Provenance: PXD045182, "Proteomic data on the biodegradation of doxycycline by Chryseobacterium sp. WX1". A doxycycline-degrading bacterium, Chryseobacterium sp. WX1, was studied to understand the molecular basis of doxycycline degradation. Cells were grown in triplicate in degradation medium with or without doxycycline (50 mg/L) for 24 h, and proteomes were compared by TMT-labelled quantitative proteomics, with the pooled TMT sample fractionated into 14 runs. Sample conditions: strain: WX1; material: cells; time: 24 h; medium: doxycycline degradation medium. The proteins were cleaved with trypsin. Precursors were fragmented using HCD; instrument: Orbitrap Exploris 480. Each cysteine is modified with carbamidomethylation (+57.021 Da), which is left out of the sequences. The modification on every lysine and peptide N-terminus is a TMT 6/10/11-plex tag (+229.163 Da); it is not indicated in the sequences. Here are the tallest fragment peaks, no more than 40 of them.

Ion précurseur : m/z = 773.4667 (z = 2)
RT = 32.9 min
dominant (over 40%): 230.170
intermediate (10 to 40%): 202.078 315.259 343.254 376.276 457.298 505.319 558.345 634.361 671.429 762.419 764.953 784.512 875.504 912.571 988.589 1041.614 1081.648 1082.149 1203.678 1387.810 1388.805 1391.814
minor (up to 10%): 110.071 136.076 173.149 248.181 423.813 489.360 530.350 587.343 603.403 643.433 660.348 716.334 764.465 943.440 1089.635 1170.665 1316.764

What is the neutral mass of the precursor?
1544.919 Da; that is (m/z − 1.00728) times 2.

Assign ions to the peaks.
y1+ = 376.28, y2+ = 505.32, y3+ = 634.36, y4+ = 762.42, y5+ = 875.50, y6+ = 988.59, y7+ = 1089.64, y8+ = 1203.68, b1+ = 343.25, b2+ = 457.30, b3+ = 558.35, b4+ = 671.43, b5+ = 784.51, b6+ = 912.57, b7+ = 1041.61, b8+ = 1170.67, a1+ = 315.26, a3+ = 530.35, a4+ = 643.43, prec-H2O++ = 764.47, prec-NH3++ = 764.95, whole tag = 230.17

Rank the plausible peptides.
INTIIQEEK
Estimated probability: 0.99